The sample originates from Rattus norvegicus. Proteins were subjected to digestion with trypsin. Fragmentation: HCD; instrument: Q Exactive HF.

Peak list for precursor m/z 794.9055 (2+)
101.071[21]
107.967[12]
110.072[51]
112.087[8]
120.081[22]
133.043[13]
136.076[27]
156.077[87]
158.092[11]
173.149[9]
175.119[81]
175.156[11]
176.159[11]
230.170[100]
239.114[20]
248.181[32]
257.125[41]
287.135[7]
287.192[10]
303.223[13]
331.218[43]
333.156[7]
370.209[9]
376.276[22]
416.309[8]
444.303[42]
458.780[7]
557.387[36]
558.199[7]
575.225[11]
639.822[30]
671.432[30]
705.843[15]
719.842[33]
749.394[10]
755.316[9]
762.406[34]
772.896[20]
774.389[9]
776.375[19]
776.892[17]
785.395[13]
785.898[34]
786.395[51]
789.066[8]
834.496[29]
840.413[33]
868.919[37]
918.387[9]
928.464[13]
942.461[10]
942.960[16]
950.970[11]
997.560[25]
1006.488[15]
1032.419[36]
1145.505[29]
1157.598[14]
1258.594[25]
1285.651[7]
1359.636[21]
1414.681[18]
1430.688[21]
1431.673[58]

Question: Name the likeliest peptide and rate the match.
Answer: {"[TMT6plex]-TLINYYC[Carbamidomethyl]QER": "almost certain"}

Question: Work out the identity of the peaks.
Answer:
m/z 101.071: imm(Q)
m/z 112.087: imm(R-NH3)
m/z 133.043: imm(C(cam))
m/z 136.076: imm(Y)
m/z 158.092: y1-NH3
m/z 175.119: y1
m/z 230.170: intact tag
m/z 287.135: y2-NH3
m/z 303.223: a1
m/z 331.218: b1
m/z 416.309: a2
m/z 444.303: b2
m/z 557.387: b3
m/z 575.225: y4-NH3
m/z 671.432: b4
m/z 755.316: y5
m/z 785.898: precursor-H2O(2+)
m/z 786.395: precursor-NH3(2+)
m/z 834.496: b5
m/z 918.387: y6
m/z 997.560: b6
m/z 1032.419: y7
m/z 1145.505: y8
m/z 1157.598: b7
m/z 1258.594: y9
m/z 1285.651: b8
m/z 1414.681: b9

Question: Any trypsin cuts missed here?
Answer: Zero.

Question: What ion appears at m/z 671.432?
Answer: The ion at m/z 671.432 is b4, corresponding to the first 4 residues (TLIN), charge 1+.

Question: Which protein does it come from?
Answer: Tetratricopeptide repeat domain 21B (Ttc21b, A0A8I6GBB8), residues 8 to 17.

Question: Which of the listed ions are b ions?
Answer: b1, b2, b3, b4, b5, b6, b7, b8 and b9.